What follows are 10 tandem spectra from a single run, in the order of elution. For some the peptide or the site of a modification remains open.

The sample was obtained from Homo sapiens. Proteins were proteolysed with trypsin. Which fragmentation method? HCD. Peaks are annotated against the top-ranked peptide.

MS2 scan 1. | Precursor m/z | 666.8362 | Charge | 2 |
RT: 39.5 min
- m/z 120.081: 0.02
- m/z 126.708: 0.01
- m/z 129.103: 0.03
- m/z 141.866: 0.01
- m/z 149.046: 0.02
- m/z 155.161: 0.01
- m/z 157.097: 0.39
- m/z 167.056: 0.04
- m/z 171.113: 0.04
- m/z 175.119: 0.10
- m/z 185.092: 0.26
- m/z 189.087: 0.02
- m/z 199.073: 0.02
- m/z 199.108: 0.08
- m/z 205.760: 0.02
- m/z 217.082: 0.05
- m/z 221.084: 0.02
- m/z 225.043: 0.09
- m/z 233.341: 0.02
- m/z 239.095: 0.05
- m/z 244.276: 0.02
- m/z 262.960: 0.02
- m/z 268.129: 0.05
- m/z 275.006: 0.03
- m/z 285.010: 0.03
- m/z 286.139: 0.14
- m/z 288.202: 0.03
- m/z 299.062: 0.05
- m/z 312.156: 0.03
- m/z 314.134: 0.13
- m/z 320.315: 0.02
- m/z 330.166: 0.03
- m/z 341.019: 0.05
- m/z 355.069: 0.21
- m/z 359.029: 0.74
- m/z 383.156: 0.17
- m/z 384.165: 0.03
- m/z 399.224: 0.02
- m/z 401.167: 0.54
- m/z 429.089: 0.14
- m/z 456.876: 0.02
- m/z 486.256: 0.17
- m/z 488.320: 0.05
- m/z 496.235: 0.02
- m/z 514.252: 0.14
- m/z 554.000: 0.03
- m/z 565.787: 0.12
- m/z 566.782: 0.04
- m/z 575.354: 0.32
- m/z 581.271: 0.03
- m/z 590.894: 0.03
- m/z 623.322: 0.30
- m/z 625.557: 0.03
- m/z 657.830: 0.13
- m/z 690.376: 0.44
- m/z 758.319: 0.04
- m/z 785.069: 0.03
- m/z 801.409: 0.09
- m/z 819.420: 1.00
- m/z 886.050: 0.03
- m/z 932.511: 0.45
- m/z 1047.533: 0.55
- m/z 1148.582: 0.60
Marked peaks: 175.12 = y1+ +R, 288.20 = y2+ +I, 488.32 = y4+ +SI, 575.35 = y5+ +S, 690.38 = y6+ +D, 819.42 = y7+ +Q(deam), 932.51 = y8+ +I, 1047.53 = y9+ +D, 1148.58 = y10+ +T, 623.32 = y11++ +P, 185.09 = b2+ +SP, 286.14 = b3+ +T, 401.17 = b4+ +D, 514.25 = b5+ +I, 758.32 = b7+ +Q(deam)D, 801.41 = y7-H2O+, 565.79 = y10-H2O++, 268.13 = b3-H2O+, 383.16 = b4-H2O+, 496.24 = b5-H2O+, 157.10 = a2+, 486.26 = a5+, 657.83 = precursor-H2O++, 171.11 = internal-PT-CO, 189.09 = internal-TD-CO, 199.07 = internal-TD-H2O, 199.11 = internal-PT, 217.08 = internal-TD, 312.16 = internal-TDI-H2O, 314.13 = internal-PTD, 330.17 = internal-TDI
Best candidate: SPTDIQ(deam)DSSIIR
Confidence: 99%
Formula: C55H93N15O23
Error: +0.7 ppm

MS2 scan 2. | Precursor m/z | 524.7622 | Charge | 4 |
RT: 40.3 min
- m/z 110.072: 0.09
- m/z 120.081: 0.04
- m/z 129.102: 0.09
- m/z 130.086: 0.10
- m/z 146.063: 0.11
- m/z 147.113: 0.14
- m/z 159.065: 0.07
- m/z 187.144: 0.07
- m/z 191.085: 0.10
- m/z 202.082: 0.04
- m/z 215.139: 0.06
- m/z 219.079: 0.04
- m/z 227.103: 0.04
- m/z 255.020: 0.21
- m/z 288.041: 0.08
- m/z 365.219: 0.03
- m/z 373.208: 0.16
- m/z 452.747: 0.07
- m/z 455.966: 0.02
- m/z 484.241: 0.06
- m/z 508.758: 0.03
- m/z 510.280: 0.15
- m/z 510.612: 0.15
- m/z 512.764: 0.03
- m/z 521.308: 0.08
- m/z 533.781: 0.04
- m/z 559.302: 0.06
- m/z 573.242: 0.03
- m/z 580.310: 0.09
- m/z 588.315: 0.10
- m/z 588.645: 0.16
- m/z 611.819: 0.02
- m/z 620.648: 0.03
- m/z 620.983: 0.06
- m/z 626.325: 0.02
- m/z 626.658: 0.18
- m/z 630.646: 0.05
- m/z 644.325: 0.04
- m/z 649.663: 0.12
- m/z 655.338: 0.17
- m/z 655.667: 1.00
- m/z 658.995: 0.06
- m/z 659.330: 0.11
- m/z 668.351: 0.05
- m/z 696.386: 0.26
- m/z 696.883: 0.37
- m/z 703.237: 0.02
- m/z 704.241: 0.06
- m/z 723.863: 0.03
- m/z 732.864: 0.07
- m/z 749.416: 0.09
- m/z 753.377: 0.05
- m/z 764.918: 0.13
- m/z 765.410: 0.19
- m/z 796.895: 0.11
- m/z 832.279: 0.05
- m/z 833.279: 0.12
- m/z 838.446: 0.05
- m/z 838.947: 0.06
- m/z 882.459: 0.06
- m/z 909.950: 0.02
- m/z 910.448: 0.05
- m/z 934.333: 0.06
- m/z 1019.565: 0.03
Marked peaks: 147.11 = y1+ +K, 373.21 = y3+ +PE, 533.78 = y9++, 611.82 = y10++ +R, 696.88 = y12++ +GI, 765.41 = y13++ +H, 510.61 = y13+++, 838.95 = y14++ +F, 882.46 = y15++ +S, 588.65 = y15+++, 626.66 = y16+++ +N, 655.67 = y17+++ +S, 219.08 = b2+ +MS, 129.10 = y1-H2O+, 130.09 = y1-NH3+, 484.24 = y4-NH3+, 191.09 = a2+, 202.08 = internal-SN, 227.10 = internal-PQ(deam), 110.07 = imm H, 120.08 = imm F
Best candidate: MSNSFHGIRPPQ(deam)LEQPEK
Confidence: 55%
Also possible: MSNSFHGIRPPQLEQ(deam)PEK 40%
The site of the modification is ambiguous.

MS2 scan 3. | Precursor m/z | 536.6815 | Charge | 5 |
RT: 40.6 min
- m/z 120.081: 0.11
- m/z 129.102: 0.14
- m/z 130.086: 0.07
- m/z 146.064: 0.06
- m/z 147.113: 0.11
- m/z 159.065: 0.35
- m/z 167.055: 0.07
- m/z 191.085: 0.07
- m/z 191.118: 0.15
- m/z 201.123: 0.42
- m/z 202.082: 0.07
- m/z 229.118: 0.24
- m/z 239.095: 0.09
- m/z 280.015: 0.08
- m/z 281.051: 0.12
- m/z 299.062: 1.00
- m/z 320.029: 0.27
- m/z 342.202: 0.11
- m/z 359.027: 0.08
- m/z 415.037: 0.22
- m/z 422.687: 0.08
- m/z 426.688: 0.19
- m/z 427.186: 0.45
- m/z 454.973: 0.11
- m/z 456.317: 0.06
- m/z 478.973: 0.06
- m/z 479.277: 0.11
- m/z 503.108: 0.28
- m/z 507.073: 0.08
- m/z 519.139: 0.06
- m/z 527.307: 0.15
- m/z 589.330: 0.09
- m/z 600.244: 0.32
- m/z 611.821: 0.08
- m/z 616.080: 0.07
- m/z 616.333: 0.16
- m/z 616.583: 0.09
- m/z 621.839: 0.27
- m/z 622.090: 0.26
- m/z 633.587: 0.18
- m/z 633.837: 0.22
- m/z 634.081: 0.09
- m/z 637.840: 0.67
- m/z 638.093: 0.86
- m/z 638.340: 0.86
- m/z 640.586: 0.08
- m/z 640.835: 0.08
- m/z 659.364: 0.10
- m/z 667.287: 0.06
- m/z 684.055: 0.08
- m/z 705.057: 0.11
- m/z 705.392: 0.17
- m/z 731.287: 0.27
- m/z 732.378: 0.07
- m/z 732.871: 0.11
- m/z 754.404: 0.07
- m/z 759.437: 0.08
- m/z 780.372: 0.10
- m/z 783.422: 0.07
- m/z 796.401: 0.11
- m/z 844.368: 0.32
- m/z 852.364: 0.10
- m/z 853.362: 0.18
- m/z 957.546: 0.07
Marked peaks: 147.11 = y1+ +K, 456.32 = y4+ +PVL, 957.55 = y8+, 479.28 = y8++, 659.36 = y17+++, 705.06 = y18+++ +H, 129.10 = y1-H2O+, 130.09 = y1-NH3+, 191.09 = a2+, 120.08 = imm F, 705.39 = y18+++ isotope
Best candidate: MSNSFHGIRPPQLEQPEKM(ox)PVLK
Confidence: 60%

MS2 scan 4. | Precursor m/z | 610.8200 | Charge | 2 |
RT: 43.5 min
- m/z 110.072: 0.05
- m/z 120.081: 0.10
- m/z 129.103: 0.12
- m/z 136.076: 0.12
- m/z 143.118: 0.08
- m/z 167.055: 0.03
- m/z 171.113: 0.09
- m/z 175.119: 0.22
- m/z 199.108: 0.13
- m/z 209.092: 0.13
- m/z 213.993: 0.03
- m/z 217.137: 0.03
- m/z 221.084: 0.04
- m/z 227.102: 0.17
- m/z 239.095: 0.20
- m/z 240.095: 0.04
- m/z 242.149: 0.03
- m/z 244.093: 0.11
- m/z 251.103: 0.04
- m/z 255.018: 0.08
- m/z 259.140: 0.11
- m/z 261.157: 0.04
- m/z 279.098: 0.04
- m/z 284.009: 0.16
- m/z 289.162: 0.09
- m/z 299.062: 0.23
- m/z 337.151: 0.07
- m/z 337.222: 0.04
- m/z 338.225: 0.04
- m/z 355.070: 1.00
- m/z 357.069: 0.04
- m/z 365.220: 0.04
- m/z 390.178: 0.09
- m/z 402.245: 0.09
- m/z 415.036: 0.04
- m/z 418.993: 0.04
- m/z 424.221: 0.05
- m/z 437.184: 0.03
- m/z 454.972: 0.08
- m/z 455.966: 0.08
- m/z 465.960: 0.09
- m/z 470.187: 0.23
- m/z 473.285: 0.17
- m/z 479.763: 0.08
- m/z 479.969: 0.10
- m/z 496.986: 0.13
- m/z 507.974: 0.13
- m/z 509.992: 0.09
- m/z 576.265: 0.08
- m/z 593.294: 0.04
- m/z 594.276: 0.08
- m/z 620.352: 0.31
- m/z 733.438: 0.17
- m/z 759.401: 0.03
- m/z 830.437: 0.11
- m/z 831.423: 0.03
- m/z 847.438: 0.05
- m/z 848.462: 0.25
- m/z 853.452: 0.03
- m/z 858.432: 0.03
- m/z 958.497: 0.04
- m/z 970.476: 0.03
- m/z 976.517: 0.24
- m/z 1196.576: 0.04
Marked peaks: 175.12 = y1+ +R, 289.16 = y2+ +N, 402.25 = y3+ +I, 473.29 = y4+ +A, 620.35 = y5+ +F, 733.44 = y6+ +L, 848.46 = y7+ +D, 976.52 = y8+ +Q, 479.76 = y8-H2O++, 227.10 = b2-H2O+, 470.19 = b4-H2O+, 120.08 = imm F
Best candidate: (ac)-TTQDLFAINR
Confidence: 99%
Formula: C53H85N15O18
Error: +4.7 ppm

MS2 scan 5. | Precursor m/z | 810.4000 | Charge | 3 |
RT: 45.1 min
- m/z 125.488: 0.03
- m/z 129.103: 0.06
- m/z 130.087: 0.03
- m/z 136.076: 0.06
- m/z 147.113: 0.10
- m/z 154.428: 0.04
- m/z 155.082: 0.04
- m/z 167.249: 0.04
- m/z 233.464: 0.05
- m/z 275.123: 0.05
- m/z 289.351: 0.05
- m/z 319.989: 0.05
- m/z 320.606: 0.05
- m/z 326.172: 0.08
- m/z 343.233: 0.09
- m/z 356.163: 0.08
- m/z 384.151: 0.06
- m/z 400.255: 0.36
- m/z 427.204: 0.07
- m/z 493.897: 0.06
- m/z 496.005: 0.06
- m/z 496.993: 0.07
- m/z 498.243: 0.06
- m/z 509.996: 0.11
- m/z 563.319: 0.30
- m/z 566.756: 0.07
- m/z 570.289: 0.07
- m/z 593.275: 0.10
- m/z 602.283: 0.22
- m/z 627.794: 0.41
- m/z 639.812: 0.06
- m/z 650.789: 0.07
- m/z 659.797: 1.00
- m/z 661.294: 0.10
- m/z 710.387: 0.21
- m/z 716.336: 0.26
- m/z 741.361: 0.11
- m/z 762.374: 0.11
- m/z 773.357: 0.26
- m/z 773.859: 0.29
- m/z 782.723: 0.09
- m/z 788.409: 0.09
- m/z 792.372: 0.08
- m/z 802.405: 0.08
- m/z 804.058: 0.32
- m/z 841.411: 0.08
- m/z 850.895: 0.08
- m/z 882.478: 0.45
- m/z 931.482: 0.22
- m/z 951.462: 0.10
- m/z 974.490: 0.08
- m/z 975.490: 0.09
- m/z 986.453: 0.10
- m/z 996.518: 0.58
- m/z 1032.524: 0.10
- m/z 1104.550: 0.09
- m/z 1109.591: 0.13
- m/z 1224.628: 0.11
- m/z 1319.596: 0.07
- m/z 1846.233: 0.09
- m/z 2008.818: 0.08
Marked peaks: 147.11 = y1+ +K, 343.23 = y3+ +PV, 400.26 = y4+ +G, 563.32 = y5+ +Y, 710.39 = y6+ +F, 882.48 = y8+ +AT, 996.52 = y9+ +N, 1109.59 = y10+ +L, 1224.63 = y11+ +D, 129.10 = y1-H2O+, 130.09 = y1-NH3+, 639.81 = y12-NH3++, 326.17 = b3-NH3+, 136.08 = imm Y
Best candidate: QLTLQ(deam)HHMGSADLNATFYGPVK
Confidence: 40%
Also possible: Q(deam)LTLQHHMGSADLNATFYGPVK 35%; QLTLQHHMGSADLNATFYGPVK via the M+1 peak 15%

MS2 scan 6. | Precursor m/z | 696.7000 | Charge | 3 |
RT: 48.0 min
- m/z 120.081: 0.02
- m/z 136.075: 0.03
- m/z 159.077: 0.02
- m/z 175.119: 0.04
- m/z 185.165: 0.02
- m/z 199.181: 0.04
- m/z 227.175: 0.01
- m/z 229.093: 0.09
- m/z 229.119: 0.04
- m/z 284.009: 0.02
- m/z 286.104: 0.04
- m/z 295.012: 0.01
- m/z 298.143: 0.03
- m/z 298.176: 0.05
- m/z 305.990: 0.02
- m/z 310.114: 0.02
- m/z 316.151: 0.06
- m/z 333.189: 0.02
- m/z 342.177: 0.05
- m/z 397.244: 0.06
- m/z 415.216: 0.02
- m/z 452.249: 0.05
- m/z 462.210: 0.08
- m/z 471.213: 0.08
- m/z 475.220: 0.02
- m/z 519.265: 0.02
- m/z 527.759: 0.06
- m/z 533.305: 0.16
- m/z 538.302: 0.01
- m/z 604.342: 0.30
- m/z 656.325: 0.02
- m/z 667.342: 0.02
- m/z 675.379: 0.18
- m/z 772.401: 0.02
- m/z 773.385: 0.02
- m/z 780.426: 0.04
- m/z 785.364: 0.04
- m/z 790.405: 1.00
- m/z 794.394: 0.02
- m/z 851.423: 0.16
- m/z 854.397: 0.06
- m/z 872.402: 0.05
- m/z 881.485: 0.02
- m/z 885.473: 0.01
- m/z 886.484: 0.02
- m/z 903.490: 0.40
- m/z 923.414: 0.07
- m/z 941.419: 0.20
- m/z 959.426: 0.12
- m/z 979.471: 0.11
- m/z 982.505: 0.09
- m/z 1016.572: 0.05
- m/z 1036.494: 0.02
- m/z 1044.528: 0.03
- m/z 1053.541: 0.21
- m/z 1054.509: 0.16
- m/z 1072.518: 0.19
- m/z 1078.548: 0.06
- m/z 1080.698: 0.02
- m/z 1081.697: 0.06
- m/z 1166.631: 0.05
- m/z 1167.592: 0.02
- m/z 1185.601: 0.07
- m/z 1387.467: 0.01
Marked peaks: 175.12 = y1+ +R, 533.31 = y5+, 604.34 = y6+ +A, 675.38 = y7+ +A, 790.41 = y8+ +N(deam), 903.49 = y9+ +L, 452.25 = y9++, 1016.57 = y10+ +L, 298.18 = b3+ +SPL, 397.24 = b4+ +V, 656.33 = b7+ +SGD, 785.36 = b8+ +E, 872.40 = b9+ +S, 959.43 = b10+ +S, 1072.52 = b11+ +L, 1185.60 = b12+ +L, 772.40 = y8-H2O+, 773.39 = y8-NH3+, 885.47 = y9-H2O+, 794.39 = y16-NH3++, 854.40 = b9-H2O+, 941.42 = b10-H2O+, 1054.51 = b11-H2O+, 1167.59 = b12-H2O+, 1044.53 = a11+, 159.08 = internal-AS, 199.18 = internal-LL-CO, 227.18 = internal-LL, 229.12 = internal-LN(deam)
Best candidate: SPLVSGDESSLLLN(deam)AASTVAR
Confidence: 99%
Formula: C88H150N24O34
Error: +1.7 ppm

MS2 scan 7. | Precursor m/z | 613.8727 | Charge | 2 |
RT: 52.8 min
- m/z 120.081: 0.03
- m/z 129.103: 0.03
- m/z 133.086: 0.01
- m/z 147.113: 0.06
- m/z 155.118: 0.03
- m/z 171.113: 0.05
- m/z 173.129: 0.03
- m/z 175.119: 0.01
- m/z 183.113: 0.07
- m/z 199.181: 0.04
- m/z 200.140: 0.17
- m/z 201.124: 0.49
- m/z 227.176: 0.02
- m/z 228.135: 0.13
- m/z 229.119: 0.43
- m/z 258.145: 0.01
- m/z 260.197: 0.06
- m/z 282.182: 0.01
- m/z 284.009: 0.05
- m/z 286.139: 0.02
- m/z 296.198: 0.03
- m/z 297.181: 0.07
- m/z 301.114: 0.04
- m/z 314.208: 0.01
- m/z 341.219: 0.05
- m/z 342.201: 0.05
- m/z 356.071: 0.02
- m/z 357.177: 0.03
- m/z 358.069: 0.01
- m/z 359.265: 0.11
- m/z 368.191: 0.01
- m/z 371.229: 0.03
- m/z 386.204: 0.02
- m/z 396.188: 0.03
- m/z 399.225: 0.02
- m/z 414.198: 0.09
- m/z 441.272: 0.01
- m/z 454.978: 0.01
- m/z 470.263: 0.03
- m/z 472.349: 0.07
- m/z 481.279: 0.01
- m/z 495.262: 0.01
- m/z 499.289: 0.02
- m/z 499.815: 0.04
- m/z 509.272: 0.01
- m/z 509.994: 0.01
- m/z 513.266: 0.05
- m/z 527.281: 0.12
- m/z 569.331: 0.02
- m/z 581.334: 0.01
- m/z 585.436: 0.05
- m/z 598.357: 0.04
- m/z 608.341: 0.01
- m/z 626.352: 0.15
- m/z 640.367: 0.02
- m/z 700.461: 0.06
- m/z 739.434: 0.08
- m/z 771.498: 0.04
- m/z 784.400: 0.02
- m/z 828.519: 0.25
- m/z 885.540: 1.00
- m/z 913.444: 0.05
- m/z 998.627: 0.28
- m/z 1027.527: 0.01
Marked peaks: 147.11 = y1+ +K, 260.20 = y2+ +I, 359.27 = y3+ +V, 472.35 = y4+ +I, 585.44 = y5+ +I, 700.46 = y6+ +D, 771.50 = y7+ +A, 828.52 = y8+ +G, 885.54 = y9+ +G, 998.63 = y10+ +I, 499.82 = y10++, 229.12 = b2+ +N(deam)L, 342.20 = b3+ +I, 399.23 = b4+ +G, 527.28 = b6+ +GA, 129.10 = y1-H2O+, 509.27 = b6-H2O+, 201.12 = a2+, 314.21 = a3+, 371.23 = a4+, 499.29 = a6+, 171.11 = internal-IG, 199.18 = internal-LI-CO, 227.18 = internal-LI, 228.14 = internal-IGG, 301.11 = internal-GGAD, 341.22 = internal-LIGG, 357.18 = internal-GADI, 441.27 = internal-DIIV
Best candidate: N(deam)LIGGADIIVIK
Confidence: 99%
Formula: C56H99N13O17
Error: +2.2 ppm

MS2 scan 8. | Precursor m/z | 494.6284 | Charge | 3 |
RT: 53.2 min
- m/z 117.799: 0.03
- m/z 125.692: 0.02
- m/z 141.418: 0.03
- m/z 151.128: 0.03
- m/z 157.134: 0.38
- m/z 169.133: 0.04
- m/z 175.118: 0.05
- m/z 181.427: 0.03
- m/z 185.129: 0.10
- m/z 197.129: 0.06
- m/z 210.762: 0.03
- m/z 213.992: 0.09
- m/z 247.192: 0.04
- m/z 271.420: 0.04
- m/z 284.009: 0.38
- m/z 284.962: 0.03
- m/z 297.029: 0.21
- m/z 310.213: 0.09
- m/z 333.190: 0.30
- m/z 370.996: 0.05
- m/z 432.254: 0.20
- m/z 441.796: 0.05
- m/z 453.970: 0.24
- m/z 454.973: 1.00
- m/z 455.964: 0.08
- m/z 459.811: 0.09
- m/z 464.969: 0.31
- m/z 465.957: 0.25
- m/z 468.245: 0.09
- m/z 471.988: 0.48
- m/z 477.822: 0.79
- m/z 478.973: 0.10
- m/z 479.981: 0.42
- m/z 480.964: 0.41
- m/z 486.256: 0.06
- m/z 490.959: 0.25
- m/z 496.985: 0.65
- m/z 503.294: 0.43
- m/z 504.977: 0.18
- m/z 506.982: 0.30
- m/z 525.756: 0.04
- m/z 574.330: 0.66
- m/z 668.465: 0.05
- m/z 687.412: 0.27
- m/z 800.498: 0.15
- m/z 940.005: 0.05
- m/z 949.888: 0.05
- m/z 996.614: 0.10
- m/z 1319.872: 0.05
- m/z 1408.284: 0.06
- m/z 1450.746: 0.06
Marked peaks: 175.12 = y1+ +R, 333.19 = y3+ +GT, 432.25 = y4+ +V, 503.29 = y5+ +A, 574.33 = y6+ +A, 687.41 = y7+ +I, 800.50 = y8+ +I, 996.61 = y10+ +PV, 185.13 = b2+ +AL, 486.26 = b5+ +N(deam)SV, 468.25 = b5-H2O+, 157.13 = a2+, 310.21 = internal-PVI
Best candidate: ALN(deam)SVPVIIAAVGTR
Confidence: 99%
Formula: C66H116N18O20
Error: +1.4 ppm

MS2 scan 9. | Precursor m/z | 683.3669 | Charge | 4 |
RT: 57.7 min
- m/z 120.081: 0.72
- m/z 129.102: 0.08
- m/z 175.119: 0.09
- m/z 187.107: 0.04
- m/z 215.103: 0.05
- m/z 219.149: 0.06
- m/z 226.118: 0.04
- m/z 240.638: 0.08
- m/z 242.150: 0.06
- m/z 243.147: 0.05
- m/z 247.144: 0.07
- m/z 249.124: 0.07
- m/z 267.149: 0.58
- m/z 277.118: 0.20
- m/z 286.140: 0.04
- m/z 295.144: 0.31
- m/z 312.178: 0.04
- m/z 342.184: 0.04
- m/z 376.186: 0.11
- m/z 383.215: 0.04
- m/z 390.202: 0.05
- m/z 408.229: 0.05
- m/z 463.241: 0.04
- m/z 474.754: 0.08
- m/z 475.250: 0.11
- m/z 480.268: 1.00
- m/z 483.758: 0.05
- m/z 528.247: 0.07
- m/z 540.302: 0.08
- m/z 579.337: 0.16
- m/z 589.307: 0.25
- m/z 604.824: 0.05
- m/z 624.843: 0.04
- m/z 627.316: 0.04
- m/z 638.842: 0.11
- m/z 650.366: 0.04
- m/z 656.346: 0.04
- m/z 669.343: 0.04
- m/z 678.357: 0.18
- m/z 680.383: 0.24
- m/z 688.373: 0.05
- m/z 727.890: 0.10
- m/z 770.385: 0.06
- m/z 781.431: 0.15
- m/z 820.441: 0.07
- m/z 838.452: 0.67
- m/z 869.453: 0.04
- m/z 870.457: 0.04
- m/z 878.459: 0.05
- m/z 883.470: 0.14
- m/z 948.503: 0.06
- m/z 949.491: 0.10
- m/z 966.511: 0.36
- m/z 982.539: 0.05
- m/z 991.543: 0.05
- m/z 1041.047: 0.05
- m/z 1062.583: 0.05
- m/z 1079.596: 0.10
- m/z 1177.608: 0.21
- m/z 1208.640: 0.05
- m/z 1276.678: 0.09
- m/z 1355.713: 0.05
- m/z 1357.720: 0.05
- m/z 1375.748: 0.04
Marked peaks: 175.12 = y1+ +R, 312.18 = y2+ +H, 383.22 = y3+ +A, 480.27 = y4+ +P, 240.64 = y4++, 579.34 = y5+ +V, 680.38 = y6+ +T, 781.43 = y7+ +T, 838.45 = y8+ +G, 966.51 = y9+ +Q, 483.76 = y9++, 1079.60 = y10+ +I, 540.30 = y10++, 1208.64 = y11+ +E, 604.82 = y11++, 1355.71 = y12+ +F, 678.36 = y12++, 727.89 = y13++ +V, 870.46 = y16++ +ADV, 1041.05 = y19++ +PML, 295.14 = b2+ +FF, 408.23 = b3+ +L, 650.37 = b5+ +NK, 878.46 = b7+ +PM, 991.54 = b8+ +L, 1062.58 = b9+ +A, 1177.61 = b10+ +D, 589.31 = b10++, 1276.68 = b11+ +V, 638.84 = b11++, 1375.75 = b12+ +V, 688.37 = b12++, 463.24 = y4-NH3+, 820.44 = y8-H2O+, 948.50 = y9-H2O+, 949.49 = y9-NH3+, 474.75 = y9-H2O++, 475.25 = y9-NH3++, 267.15 = a2+, 187.11 = internal-DV-CO, 215.10 = internal-DV, 219.15 = internal-VF-CO, 242.15 = internal-IQ, 243.15 = internal-NK, 247.14 = internal-VF, 249.12 = internal-FE-CO, 277.12 = internal-FE, 286.14 = internal-ADV, 342.18 = internal-PML, 376.19 = internal-VFE, 390.20 = internal-FEI, 528.25 = internal-PMLAD, 627.32 = internal-PMLADV, 120.08 = imm F
Best candidate: FFLNKPMLADVVFEIQGTTVPAHR
Confidence: 99%
Formula: C127H196N32O33S
Error: +0.8 ppm

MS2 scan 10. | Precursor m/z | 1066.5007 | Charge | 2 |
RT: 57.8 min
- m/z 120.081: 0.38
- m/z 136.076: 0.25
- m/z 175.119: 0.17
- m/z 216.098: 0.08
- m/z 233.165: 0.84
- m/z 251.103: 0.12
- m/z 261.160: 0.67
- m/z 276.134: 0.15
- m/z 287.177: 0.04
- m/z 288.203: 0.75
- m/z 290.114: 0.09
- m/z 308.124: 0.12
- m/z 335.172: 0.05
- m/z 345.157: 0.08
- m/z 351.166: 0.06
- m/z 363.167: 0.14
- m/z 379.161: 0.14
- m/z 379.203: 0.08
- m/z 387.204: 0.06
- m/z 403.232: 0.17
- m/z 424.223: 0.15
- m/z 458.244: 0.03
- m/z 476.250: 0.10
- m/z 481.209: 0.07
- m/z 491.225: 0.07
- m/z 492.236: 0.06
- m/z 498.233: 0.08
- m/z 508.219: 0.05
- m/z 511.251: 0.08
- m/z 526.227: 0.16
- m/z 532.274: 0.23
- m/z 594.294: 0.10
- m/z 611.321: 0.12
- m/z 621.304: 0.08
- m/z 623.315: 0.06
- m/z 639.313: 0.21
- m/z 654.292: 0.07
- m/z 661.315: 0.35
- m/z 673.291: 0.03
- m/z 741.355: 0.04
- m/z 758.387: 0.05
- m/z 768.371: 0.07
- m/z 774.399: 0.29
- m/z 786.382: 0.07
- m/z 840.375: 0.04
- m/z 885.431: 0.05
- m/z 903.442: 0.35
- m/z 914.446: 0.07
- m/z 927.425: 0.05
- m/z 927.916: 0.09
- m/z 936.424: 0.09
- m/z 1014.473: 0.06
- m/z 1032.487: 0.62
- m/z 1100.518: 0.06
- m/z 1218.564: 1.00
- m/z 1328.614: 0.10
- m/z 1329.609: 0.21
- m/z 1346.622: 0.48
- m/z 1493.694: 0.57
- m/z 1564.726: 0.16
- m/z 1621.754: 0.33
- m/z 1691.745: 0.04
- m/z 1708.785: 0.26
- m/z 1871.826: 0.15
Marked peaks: 175.12 = y1+ +R, 288.20 = y2+ +I, 403.23 = y3+ +D, 532.27 = y4+ +E, 661.32 = y5+ +E, 774.40 = y6+ +L, 903.44 = y7+ +E, 1032.49 = y8+ +E, 1218.56 = y9+ +W, 1346.62 = y10+ +Q, 1493.69 = y11+ +F, 1564.73 = y12+ +A, 1621.75 = y13+ +G, 1708.79 = y14+ +S, 936.42 = y15++ +Y, 261.16 = b2+ +FI, 424.22 = b3+ +Y, 511.25 = b4+ +S, 639.31 = b6+ +GA, 786.38 = b7+ +F, 914.45 = b8+ +Q, 1100.52 = b9+ +W, 885.43 = y7-H2O+, 1014.47 = y8-H2O+, 1328.61 = y10-H2O+, 1691.75 = y14-NH3+, 927.43 = y15-H2O++, 927.92 = y15-NH3++, 621.30 = b6-H2O+, 768.37 = b7-H2O+, 233.17 = a2+, 611.32 = a6+, 758.39 = a7+, 216.10 = internal-SGA, 251.10 = internal-YS, 276.13 = internal-FQ, 290.11 = internal-YSG-H2O, 308.12 = internal-YSG, 363.17 = internal-SGAF, 379.16 = internal-YSGA, 120.08 = imm F, 136.08 = imm Y
Best candidate: FIYSGAFQWEELEEDIR
Confidence: 99%
Formula: C99H138N22O31
Error: -1.4 ppm